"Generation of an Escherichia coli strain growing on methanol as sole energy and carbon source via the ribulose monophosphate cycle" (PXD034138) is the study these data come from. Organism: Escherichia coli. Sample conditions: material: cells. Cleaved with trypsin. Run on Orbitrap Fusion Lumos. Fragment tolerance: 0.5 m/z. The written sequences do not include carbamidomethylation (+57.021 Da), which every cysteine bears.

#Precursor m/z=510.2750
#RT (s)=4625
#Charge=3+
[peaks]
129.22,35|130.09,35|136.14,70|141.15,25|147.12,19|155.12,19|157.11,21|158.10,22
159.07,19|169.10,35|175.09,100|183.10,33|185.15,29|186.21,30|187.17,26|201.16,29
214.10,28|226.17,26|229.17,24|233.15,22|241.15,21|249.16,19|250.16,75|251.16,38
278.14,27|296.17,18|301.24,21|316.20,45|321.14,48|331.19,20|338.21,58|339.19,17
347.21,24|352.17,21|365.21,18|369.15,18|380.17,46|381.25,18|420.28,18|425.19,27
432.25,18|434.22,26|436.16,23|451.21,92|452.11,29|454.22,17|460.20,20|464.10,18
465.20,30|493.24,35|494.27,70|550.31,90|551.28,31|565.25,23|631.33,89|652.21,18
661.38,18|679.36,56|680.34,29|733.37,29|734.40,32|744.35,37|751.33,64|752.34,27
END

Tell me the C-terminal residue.
Arginine [R].

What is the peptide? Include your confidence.
VNIHTGEVEVIYR
Estimated probability: 99%

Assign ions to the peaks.
136.14 [Y immonium]; 157.11 [y1-H2O]; 158.10 [y1-NH3]; 175.09 [y1]; 214.10 [b2]; 226.17 [y3(2+)]; 338.21 [y2]; 434.22 [y3-NH3]; 451.21 [y3]; 452.11 [y3+i]; 454.22 [y7(2+)]; 550.31 [y4]; 551.28 [y4+i]; 565.25 [b5]; 661.38 [y5-H2O]; 679.36 [y5]; 680.34 [y5+i]; 733.37 [b7-H2O]; 751.33 [b7]; 752.34 [b7+i]

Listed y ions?
y1, y2, y3, y4, y5 and y7.

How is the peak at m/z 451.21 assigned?
The peak at m/z 451.21 is the ion y3, which here means the last 3 residues (IYR), charge 1+.